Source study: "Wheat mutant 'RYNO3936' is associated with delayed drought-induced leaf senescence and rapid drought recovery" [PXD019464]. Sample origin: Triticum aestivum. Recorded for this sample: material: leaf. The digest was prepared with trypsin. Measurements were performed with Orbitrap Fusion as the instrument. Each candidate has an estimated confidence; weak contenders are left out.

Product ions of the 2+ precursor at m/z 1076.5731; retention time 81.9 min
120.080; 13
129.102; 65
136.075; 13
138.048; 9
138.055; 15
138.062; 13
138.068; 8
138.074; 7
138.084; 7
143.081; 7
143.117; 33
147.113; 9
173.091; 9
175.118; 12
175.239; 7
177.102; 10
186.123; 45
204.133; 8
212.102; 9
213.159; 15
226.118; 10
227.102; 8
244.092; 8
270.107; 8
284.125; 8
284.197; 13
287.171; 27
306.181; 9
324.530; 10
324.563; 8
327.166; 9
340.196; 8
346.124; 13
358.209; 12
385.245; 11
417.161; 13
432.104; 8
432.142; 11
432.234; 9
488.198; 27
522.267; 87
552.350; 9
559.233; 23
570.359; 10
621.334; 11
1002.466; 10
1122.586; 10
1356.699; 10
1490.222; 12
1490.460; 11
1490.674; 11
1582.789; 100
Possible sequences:
#1 LVATGKPESFSGPFLVPSYR (90%)
Mods: none | Monoisotopic mass: 2151.1364 Da | Cleavages seen: 9 of 19 | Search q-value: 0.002 | Precursor neutral mass: 2151.132 Da | Specificity: one end was not made by the enzyme | Residues whose order the peaks leave open: L1-V2, G5-K6, P7-E8, S9-F10, S11-L15, P17-Y19
Peaks accounted for: 1582.789 (y14); 522.267 (y4); 287.171 (int. TGK); 213.159 (b2); 120.080 (imm(F)); 136.075 (imm(Y)); 284.197 (b3); 358.209 (int. ATGK); 175.118 (y1); 385.245 (b4); 621.334 (y5); 1356.699 (y12); 1122.586 (y10); 570.359 (b6); 552.350 (b6-H2O)